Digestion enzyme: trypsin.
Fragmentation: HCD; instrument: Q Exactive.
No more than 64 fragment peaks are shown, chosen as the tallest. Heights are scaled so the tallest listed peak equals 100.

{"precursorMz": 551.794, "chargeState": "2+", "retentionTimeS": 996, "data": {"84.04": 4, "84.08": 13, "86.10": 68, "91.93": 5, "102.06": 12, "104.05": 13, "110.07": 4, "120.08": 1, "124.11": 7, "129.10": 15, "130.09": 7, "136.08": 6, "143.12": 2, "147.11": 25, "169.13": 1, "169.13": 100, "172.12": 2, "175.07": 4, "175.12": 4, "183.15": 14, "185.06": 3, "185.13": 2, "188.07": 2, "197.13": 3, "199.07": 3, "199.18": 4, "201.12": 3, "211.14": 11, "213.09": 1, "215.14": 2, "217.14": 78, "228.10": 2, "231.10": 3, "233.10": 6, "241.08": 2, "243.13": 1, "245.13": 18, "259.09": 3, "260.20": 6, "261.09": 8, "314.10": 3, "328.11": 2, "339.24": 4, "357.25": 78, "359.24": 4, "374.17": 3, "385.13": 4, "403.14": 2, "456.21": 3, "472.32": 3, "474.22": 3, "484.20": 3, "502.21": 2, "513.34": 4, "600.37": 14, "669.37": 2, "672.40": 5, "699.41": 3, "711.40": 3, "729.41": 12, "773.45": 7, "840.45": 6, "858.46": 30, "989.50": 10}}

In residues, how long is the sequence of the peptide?
Residue count: 10.

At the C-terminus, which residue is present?
Lysine, written K.

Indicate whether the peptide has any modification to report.
No modification to report.

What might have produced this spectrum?
LMEESGVPIK
Confidence: very high

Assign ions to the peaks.
- Imm-E-H2O, 84.04
- Imm-K-NH3, 84.08
- Imm-L/I, 86.10
- Imm-E, 102.06
- Imm-M, 104.05
- y1-H2O, 129.10
- y1-NH3, 130.09
- y1, 147.11
- VP-CO internal, 169.13
- PI-CO internal, 183.15
- VP internal, 197.13
- PI internal, 211.14
- a2, 217.14
- EE-CO internal, 231.10
- ME-CO internal, 233.10
- EE-H2O internal, 241.08
- b2, 245.13
- EE internal, 259.09
- y2, 260.20
- ME internal, 261.09
- y3-H2O, 339.24
- y3, 357.25
- b3, 374.17
- EESG internal, 403.14
- y5, 513.34
- y6, 600.37
- y7-H2O, 711.40
- y7, 729.41
- y8-H2O, 840.45
- y8, 858.46
- y9, 989.50
Apparently also in the isolation window: DSETAEIAIR, charge 2, m/z 552.78; its peaks: y1 175.12, y3 359.24, y4 472.32, y6 672.40, y7 773.45